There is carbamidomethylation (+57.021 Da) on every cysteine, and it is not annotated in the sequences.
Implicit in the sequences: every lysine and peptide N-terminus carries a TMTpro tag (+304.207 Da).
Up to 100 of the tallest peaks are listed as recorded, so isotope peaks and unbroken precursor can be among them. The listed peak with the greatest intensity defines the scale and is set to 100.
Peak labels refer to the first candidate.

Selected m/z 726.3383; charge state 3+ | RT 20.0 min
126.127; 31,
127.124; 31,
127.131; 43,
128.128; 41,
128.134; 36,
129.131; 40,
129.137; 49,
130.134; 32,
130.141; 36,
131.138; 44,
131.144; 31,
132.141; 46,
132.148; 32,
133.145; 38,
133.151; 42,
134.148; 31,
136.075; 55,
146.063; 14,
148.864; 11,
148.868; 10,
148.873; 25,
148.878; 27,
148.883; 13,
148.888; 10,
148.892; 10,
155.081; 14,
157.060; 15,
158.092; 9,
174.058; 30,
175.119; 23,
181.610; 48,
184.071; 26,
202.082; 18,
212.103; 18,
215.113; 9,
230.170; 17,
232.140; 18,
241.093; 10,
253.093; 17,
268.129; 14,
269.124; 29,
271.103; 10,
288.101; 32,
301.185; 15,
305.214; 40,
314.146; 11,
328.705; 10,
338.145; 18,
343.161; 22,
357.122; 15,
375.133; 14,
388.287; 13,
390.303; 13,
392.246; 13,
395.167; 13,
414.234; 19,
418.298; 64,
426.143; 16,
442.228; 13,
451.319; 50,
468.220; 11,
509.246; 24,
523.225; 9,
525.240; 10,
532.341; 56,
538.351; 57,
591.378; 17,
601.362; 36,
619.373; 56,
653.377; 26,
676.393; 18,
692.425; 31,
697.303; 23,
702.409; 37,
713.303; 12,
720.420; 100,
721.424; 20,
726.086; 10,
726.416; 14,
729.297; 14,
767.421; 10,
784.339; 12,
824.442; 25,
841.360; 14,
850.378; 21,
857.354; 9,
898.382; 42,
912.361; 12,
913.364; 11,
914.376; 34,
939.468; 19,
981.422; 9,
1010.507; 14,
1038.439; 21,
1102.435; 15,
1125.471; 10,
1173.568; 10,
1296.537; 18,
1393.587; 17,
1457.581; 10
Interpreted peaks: 126.127 is reporter ion; 127.124 is reporter ion; 127.131 is reporter ion; 128.128 is reporter ion; 128.134 is reporter ion; 129.131 is reporter ion; 129.137 is reporter ion; 130.134 is reporter ion; 130.141 is reporter ion; 131.138 is reporter ion; 131.144 is reporter ion; 132.141 is reporter ion; 132.148 is reporter ion; 133.145 is reporter ion; 133.151 is reporter ion; 134.148 is reporter ion; 136.075 is imm Y; 158.092 is y1-17; 175.119 is y1; 184.071 is int. GGS-18; 202.082 is int. GGS; 212.103 is int. PGG; 215.113 is y2-17; 232.140 is y2; 269.124 is int. PGGG; 305.214 is tag ion; 343.161 is int. STPG; 390.303 is a1; 418.298 is b1; 509.246 is y5; 532.341 is b2; 591.378 is a3; 601.362 is b3-18; 619.373 is b3; 692.425 is a4; 697.303 is y7; 702.409 is b4-18; 720.420 is b4; 721.424 is b4 iso1; 729.297 is y17^2; 784.339 is y8; 841.360 is y9; 898.382 is y10; 981.422 is y11-64; 1038.439 is y12-64; 1102.435 is y12; 1125.471 is y13-64; 1296.537 is y16-64; 1393.587 is y17-64; 1457.581 is y17
Possible identities:
#1 LNSTPGGGSGM(+15.99)GGSGMGGYGR	0.95
Elemental formula: C81[13C]7H142N26[15N]2O32S2
Monoisotopic mass: 2175.9962 Da
Precursor error: -1.4 ppm
Bond coverage: 12 of 20
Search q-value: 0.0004
Cleavage: one end was not made by the enzyme

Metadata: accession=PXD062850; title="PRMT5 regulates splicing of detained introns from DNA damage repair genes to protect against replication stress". Sample source (organism): Homo sapiens. Recorded for this sample: material: Merkel cell carcinoma cells. Enzymatic digestion was performed using trypsin. How were the spectra acquired? On Orbitrap Eclipse, using HCD.